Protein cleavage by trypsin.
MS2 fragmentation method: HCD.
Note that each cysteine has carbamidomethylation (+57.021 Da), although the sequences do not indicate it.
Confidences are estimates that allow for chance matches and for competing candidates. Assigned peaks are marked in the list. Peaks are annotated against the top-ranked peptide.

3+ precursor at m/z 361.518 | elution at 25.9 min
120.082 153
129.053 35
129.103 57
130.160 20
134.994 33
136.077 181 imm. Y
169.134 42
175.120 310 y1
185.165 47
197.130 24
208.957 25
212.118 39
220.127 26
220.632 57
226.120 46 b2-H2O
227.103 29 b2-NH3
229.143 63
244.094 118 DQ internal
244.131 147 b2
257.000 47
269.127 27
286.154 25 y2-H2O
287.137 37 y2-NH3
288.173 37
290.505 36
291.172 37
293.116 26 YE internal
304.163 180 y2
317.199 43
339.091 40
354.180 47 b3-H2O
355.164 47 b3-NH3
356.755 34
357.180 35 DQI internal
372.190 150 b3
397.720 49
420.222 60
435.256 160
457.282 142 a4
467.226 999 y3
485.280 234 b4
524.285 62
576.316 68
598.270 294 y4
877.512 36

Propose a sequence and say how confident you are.
KDQIMYER
Conf.: 0.99

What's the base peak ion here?
That peak, m/z 467.226, is y3: the last 3 residues (YER), charge 1+.

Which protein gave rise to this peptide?
Nuclear valosin-containing protein-like (NVL, O15381), residues 842 to 849.